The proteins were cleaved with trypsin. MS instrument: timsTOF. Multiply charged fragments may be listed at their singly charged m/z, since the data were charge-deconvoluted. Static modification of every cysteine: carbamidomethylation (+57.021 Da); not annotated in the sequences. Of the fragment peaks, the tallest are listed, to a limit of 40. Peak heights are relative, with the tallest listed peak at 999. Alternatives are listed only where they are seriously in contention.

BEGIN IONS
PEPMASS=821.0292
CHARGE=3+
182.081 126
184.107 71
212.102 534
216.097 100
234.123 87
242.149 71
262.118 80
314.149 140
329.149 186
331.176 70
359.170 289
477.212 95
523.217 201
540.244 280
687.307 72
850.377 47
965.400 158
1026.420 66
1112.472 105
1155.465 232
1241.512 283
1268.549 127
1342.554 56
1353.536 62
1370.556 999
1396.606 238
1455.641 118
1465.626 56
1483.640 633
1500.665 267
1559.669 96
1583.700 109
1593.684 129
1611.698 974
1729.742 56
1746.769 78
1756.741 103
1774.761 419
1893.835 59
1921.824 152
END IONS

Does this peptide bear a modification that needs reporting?
None to report.

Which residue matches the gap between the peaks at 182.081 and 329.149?
Observed 147.068, residue mass 147.068, matched to phenylalanine (F).

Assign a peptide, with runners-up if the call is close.
TNPHREDDFEELQYFPNFY, confident, 99%

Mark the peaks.
182.081 → y_1
184.107 → int NP-CO
212.102 → int NP
216.097 → b_2
234.123 → int NF-CO
242.149 → int LQ
262.118 → int NF
329.149 → y_2
359.170 → b_6-H2O 2+
523.217 → y_4-NH3
540.244 → y_4
687.307 → y_5
850.377 → b_7
965.400 → b_8
1112.472 → b_9
1241.512 → b_10
1342.554 → a_11
1353.536 → b_11-NH3
1370.556 → b_11
1455.641 → a_12
1465.626 → b_12-H2O
1483.640 → b_12
1583.700 → a_13
1593.684 → b_13-H2O
1611.698 → b_13
1746.769 → a_14
1756.741 → b_14-H2O
1774.761 → b_14
1893.835 → a_15
1921.824 → b_15

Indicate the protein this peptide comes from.
Secretogranin-3 (Scg3, P47867), residues 266 to 284.

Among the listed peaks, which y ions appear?
y1, y2, y4 and y5.

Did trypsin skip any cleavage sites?
It contains 1, located after R5.